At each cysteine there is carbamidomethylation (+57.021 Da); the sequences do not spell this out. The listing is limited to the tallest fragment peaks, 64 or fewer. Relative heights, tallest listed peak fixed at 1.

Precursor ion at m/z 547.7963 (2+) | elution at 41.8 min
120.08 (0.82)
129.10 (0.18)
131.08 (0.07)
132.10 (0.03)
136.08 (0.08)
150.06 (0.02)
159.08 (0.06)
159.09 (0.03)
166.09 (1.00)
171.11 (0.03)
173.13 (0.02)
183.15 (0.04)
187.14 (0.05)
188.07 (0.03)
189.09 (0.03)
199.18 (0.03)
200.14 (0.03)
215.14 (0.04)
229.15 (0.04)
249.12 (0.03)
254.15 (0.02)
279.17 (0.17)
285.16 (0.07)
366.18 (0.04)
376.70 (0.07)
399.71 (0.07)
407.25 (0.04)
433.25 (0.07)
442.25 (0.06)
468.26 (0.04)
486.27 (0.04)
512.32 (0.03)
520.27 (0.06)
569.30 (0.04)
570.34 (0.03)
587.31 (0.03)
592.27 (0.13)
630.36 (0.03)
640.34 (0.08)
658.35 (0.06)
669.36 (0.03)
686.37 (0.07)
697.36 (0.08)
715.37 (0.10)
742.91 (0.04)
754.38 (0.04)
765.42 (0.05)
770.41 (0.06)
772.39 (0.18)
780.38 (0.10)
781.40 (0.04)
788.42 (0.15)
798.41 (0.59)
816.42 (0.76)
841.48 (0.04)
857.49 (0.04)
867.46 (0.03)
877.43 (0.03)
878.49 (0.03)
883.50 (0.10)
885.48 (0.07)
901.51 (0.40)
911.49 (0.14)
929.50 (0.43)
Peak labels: 166.09 [y(1) +F] | 279.17 [y(2) +L] | 765.42 [y(7)] | 486.27 [b(4)] | 587.31 [b(5) +T] | 658.35 [b(6) +A] | 715.37 [b(7) +G] | 816.42 [b(8) +T] | 929.50 [b(9) +L] | 468.26 [b(4)-H2O] | 569.30 [b(5)-H2O] | 285.16 [b(5)-H2O 2+] | 640.34 [b(6)-H2O] | 697.36 [b(7)-H2O] | 798.41 [b(8)-H2O] | 399.71 [b(8)-H2O 2+] | 911.49 [b(9)-H2O] | 189.09 [a(2)] | 630.36 [a(6)] | 788.42 [a(8)] | 901.51 [a(9)] | 131.08 [int. GT-CO] | 159.08 [int. GT] | 187.14 [int. TL-CO] | 215.14 [int. TL] | 120.08 [imm F]
Proposed peptide: ESIRTAGTLF
Certainty: confident, 99%
Runners-up: none
Calculated monoisotopic mass: 1093.5768 Da; Precursor mass error: +1.2 ppm; Matched intensity: 73%; Cleavages seen: 7 of 9; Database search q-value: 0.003

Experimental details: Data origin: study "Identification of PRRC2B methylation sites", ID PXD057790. Sample from Homo sapiens. The study asks whether arginines in the RG-rich regions of the human RNA-binding protein PRRC2B are methylated. HA-tagged PRRC2B was immunoprecipitated from transfected HEK 293T cells, digested with chymotrypsin and analysed by LC-MS/MS to map methylated arginines. Recorded for this sample: strain: HEK 293T; extract: chymotrypsin digest. Digestion was done with chymotrypsin. These are HCD spectra acquired on Q Exactive.